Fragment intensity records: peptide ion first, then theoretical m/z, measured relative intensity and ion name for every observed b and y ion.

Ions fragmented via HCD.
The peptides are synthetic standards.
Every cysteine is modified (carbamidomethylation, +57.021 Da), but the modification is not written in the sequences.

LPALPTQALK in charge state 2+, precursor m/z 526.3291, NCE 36
  (147.11) 63 (y1)
  (211.14) 182 (b2)
  (260.20) 32 (y2)
  (282.18) 455 (b3)
  (329.20) 60 (y6++)
  (331.23) 56 (y3)
  (385.74) 21 (y7++)
  (395.27) 39 (b4)
  (459.29) 45 (y4)
  (469.79) 210 (y9++)
  (560.34) 58 (y5)
  (593.37) 3 (b6)
  (657.39) 999 (y6)
  (721.42) 8 (b7)
  (770.48) 283 (y7)
  (792.46) 21 (b8)
  (841.51) 330 (y8)
  (938.57) 96 (y9)

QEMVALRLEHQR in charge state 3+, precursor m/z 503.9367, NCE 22
  (175.12) 22 (y1)
  (220.62) 17 (y3++)
  (258.11) 99 (b2)
  (303.18) 7 (y2)
  (341.69) 2 (y5++)
  (389.15) 20 (b3)
  (419.74) 63 (y6++)
  (440.24) 36 (y3)
  (471.27) 4 (b8++)
  (476.28) 198 (y7++)
  (488.22) 5 (b4)
  (511.80) 999 (y8++)
  (561.33) 363 (y9++)
  (569.28) 11 (y4)
  (626.85) 519 (y10++)
  (682.36) 15 (y5)
  (691.37) 92 (y11++)

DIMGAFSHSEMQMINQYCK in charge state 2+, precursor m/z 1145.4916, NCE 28
  (147.11) 64 (y1)
  (229.12) 134 (b2)
  (307.14) 636 (y2)
  (417.18) 246 (b4)
  (470.21) 670 (y3)
  (488.22) 363 (b5)
  (598.27) 306 (y4)
  (635.29) 228 (b6)
  (667.78) 98 (b12++)
  (712.31) 999 (y5)
  (722.32) 86 (b7)
  (784.84) 253 (y12++)
  (825.39) 294 (y6)
  (828.35) 191 (y13++)
  (859.38) 321 (b8)
  (901.89) 478 (y14++)
  (910.89) 133 (b16++)
  (946.41) 103 (b9)
  (956.43) 402 (y7)
  (965.92) 632 (y16++)
  (1031.44) 901 (y17++)
  (1075.45) 256 (b10)
  (1084.49) 422 (y8)
  (1087.98) 432 (y18++)
  (1206.49) 319 (b11)
  (1215.53) 258 (y9)
  (1334.55) 381 (b12)
  (1344.57) 134 (y10)
  (1431.61) 532 (y11)
  (1465.59) 236 (b13)
  (1568.67) 281 (y12)
  (1578.67) 262 (b14)
  (1655.70) 89 (y13)

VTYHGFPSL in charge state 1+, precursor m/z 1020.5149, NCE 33
  (201.12) 77 (b2)
  (316.19) 386 (y3)
  (463.26) 121 (y4)
  (501.25) 357 (b4)
  (558.27) 999 (b5)
  (657.34) 165 (y6)
  (705.34) 795 (b6)

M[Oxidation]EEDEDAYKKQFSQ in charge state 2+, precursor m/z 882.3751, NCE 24
  (147.08) 484 (y1)
  (234.11) 715 (y2)
  (277.09) 887 (b2)
  (381.18) 520 (y3)
  (406.13) 703 (b3)
  (500.27) 29 (y8++)
  (509.24) 339 (y4)
  (521.15) 790 (b4)
  (557.78) 40 (y9++)
  (622.30) 215 (y10++)
  (628.26) 28 (b10++)
  (637.33) 826 (y5)
  (650.20) 304 (b5)
  (679.81) 250 (y11++)
  (692.29) 275 (b11++)
  (744.34) 719 (y12++)
  (765.22) 562 (b6)
  (765.43) 638 (y6)
  (765.82) 933 (b12++)
  (808.86) 143 (y13++)
  (809.34) 999 (b13++)
  (836.26) 284 (b7)
  (928.49) 416 (y7)
  (999.32) 194 (b8)
  (999.53) 507 (y8)
  (1114.55) 339 (y9)
  (1127.42) 74 (b9)
  (1243.60) 305 (y10)
  (1255.51) 195 (b10)
  (1358.62) 284 (y11)
  (1383.57) 208 (b11)
  (1487.66) 176 (y12)
  (1530.64) 99 (b12)
  (1616.71) 26 (y13)

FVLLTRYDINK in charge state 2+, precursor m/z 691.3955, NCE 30
  (147.11) 556 (y1)
  (247.14) 990 (b2)
  (261.16) 606 (y2)
  (360.23) 366 (b3)
  (374.24) 443 (y3)
  (489.27) 55 (y4)
  (504.78) 30 (b8++)
  (511.79) 36 (y8++)
  (568.33) 715 (y9++)
  (617.86) 199 (y10++)
  (730.46) 50 (b6)
  (808.43) 48 (y6)
  (909.48) 496 (y7)
  (1008.55) 999 (b8)
  (1022.56) 488 (y8)
  (1121.64) 554 (b9)
  (1135.65) 951 (y9)
  (1235.68) 487 (b10)

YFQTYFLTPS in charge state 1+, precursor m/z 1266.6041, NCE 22
  (203.10) 30 (y2)
  (304.15) 22 (y3)
  (311.14) 13 (b2)
  (417.23) 4 (y4)
  (439.20) 54 (b3)
  (540.25) 96 (b4)
  (564.30) 48 (y5)
  (703.31) 190 (b5)
  (727.37) 37 (y6)
  (828.41) 13 (y7)
  (850.38) 298 (b6)
  (956.47) 15 (y8)
  (963.46) 416 (b7)
  (1064.51) 999 (b8)
  (1161.56) 22 (b9)

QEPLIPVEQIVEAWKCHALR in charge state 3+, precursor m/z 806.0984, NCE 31
  (175.12) 59 (y1)
  (258.11) 137 (b2)
  (496.30) 31 (y4)
  (581.33) 22 (b5)
  (585.80) 20 (y9++)
  (656.33) 88 (y5)
  (755.90) 20 (y12++)
  (777.45) 24 (b7)
  (784.42) 82 (y6)
  (820.42) 69 (y13++)
  (869.96) 49 (y14++)
  (918.48) 999 (y15++)
  (970.50) 85 (y7)
  (975.02) 94 (y16++)
  (1031.57) 37 (y17++)
  (1041.54) 107 (y8)
  (1080.09) 230 (y18++)
  (1170.58) 107 (y9)
  (1269.65) 117 (y10)
  (1382.74) 56 (y11)
  (1510.79) 31 (y12)
  (1639.84) 19 (y13)
  (1835.96) 46 (y15)

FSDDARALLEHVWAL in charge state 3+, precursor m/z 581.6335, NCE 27
  (132.10) 274 (y1)
  (203.14) 152 (y2)
  (235.11) 294 (b2)
  (389.22) 138 (y3)
  (438.71) 22 (b8++)
  (465.16) 45 (b4)
  (488.29) 23 (y4)
  (625.35) 25 (y5)
  (628.31) 343 (b11++)
  (639.87) 169 (y11++)
  (677.84) 324 (b12++)
  (754.39) 23 (y6)
  (754.90) 725 (y13++)
  (770.88) 165 (b13++)
  (798.41) 999 (y14++)
  (806.40) 385 (b14++)
  (1118.55) 62 (b10)

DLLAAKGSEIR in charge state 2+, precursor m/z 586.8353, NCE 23
  (175.12) 147 (y1)
  (229.12) 498 (b2)
  (288.20) 999 (y2)
  (342.20) 534 (b3)
  (345.20) 31 (y6++)
  (380.72) 58 (y7++)
  (413.24) 316 (b4)
  (416.24) 427 (y8++)
  (472.78) 819 (y9++)
  (484.28) 277 (b5)
  (504.28) 60 (y4)
  (529.32) 391 (y10++)
  (561.30) 434 (y5)
  (612.37) 27 (b6)
  (669.39) 14 (b7)
  (689.39) 157 (y6)
  (756.43) 6 (b8)
  (760.43) 183 (y7)
  (831.47) 186 (y8)
  (885.47) 166 (b9)
  (944.55) 47 (y9)
  (998.55) 12 (b10)

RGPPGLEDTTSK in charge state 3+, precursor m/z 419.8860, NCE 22
  (147.11) 17 (y1)
  (156.09) 17 (b3++)
  (204.62) 27 (b4++)
  (214.13) 67 (b2)
  (218.62) 6 (y4++)
  (233.13) 37 (b5++)
  (234.14) 65 (y2)
  (276.14) 6 (y5++)
  (289.67) 41 (b6++)
  (311.18) 90 (b3)
  (335.19) 53 (y3)
  (340.66) 28 (y6++)
  (354.20) 16 (b7++)
  (397.20) 78 (y7++)
  (411.71) 4 (b8++)
  (436.24) 88 (y4)
  (462.23) 7 (b9++)
  (465.26) 999 (b5)
  (474.24) 9 (y9++)
  (512.76) 3 (b10++)
  (522.76) 4 (y10++)
  (551.27) 338 (y5)
  (551.27) 338 (y11++)
  (578.34) 319 (b6)
  (680.31) 540 (y6)
  (707.38) 21 (b7)
  (793.39) 44 (y7)
  (822.41) 7 (b8)
  (850.42) 78 (y8)
  (923.46) 2 (b9)
  (947.47) 9 (y9)

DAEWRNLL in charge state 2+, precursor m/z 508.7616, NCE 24
  (132.10) 444 (y1)
  (187.07) 653 (b2)
  (245.19) 136 (y2)
  (316.11) 389 (b3)
  (351.21) 11 (y5++)
  (359.23) 28 (y3)
  (386.67) 160 (b6++)
  (415.73) 228 (y6++)
  (443.21) 453 (b7++)
  (451.25) 60 (y7++)
  (502.19) 44 (b4)
  (515.33) 314 (y4)
  (658.29) 97 (b5)
  (701.41) 999 (y5)
  (772.34) 419 (b6)
  (830.45) 648 (y6)
  (885.42) 505 (b7)